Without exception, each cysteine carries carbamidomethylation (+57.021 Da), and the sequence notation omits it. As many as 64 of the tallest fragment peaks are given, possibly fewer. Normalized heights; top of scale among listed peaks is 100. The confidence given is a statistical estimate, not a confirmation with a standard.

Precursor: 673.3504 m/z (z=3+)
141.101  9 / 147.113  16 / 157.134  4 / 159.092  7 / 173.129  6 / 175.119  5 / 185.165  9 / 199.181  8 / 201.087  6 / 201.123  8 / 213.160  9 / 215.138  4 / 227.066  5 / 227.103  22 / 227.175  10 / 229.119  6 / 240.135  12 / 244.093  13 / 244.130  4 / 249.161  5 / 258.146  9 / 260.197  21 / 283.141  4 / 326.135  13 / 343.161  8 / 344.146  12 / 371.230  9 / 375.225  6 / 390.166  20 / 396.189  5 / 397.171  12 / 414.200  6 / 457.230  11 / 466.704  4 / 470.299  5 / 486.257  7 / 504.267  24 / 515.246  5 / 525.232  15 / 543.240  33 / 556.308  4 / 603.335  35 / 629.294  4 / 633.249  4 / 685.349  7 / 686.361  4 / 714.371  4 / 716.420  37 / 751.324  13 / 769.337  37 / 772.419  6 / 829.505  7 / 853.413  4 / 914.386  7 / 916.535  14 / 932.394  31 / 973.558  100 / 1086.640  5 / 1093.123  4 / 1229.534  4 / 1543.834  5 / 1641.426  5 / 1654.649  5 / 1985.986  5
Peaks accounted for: 147.113 y1 +K, 260.197 y2 +I, 375.225 y3 +D, 504.267 y4 +E, 603.335 y5 +V, 716.420 y6 +I, 829.505 y7 +L, 916.535 y8 +S, 973.558 y9 +G, 1086.640 y10 +I, 244.093 b2 +QD, 343.161 b3 +V, 414.200 b4 +A, 543.240 b5 +E, 769.337 b7 +PE, 932.394 b8 +Y, 486.257 y4-18, 227.066 b2-17, 326.135 b3-17, 396.189 b4-18, 397.171 b4-17, 525.232 b5-18, 751.324 b7-18, 914.386 b8-18, 515.246 a5, 173.129 internal SL-28, 185.165 internal IV-28, 199.181 internal LI-28, 201.087 internal AE, 201.123 internal SL, 213.160 internal IV, 227.103 internal EP, 227.175 internal LI, 229.119 internal VE, 240.135 internal IGS-18, 258.146 internal IGS, 344.146 internal VED, 371.230 internal IGSL, 390.166 internal PEY, 457.230 internal IVED
Ranking:
#1 QDVAEPEYIGSLIVEDIK	very high
Modified residues: none
Molecular formula: C90H144N20O32
Cleavages seen: 15 of 17
Protein: Hsp70 family protein (FUT82_10925, A0A0B7GT10)
Protein positions: 48-65
Neutral mass: 2017.029 Da
Order taken from the database: Q1-D2, P6-E7

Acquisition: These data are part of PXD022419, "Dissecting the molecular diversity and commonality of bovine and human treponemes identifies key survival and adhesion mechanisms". For digestion, trypsin was used. Data were collected on Q Exactive.